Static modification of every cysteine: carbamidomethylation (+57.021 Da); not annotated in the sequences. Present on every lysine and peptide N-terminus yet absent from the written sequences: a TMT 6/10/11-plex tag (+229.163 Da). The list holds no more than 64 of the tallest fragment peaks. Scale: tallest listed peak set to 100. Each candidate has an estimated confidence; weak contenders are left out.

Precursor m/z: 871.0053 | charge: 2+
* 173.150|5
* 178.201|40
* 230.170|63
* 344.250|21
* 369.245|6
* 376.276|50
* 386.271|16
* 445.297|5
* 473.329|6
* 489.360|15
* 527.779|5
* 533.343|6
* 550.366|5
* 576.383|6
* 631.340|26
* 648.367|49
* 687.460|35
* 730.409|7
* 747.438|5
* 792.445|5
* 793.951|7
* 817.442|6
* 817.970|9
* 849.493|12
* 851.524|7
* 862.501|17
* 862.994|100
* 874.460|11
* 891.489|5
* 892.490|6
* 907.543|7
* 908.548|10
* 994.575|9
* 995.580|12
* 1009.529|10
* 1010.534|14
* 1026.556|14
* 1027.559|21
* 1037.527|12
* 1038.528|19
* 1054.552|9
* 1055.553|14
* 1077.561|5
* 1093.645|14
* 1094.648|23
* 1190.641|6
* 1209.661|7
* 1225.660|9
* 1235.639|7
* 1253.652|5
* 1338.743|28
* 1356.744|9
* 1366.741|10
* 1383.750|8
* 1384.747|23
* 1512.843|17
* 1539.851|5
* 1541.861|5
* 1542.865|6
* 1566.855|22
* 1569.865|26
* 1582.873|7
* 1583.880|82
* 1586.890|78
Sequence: RFDVSGYPTLK
Probability correct: 0.99
Mods: only the fixed ones; Monoisotopic mass: 1739.9976 Da; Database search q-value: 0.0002
Peak annotations: intact tag at 230.170, y1 at 376.276, b3 at 648.367, y4 at 687.460, b3-NH3 at 631.340, p-NH3 2+ at 862.501, b1 at 386.271, y2 at 489.360, a7 at 1026.556, y8 at 1093.645, b7-NH3 at 1037.527, b6-NH3 at 874.460, b7 at 1054.552, y7 at 994.575, y6 at 907.543, b4-NH3 at 730.409, b2 at 533.343, b5-NH3 at 817.442, b6 isotope at 892.490, b6 at 891.489, b4 at 747.438, b7 2+ at 527.779

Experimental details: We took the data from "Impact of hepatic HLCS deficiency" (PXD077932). The origin of the sample is Mus musculus. The sample: run type: fraction series; material: liver; genotype: Hlcs floxed; time: 24 h fasted; tmt mix: eGFP-injected control and iCre-injected Hlcs liver knockout; fraction: 11. Digested with trypsin. Acquired on Orbitrap Fusion Lumos with HCD.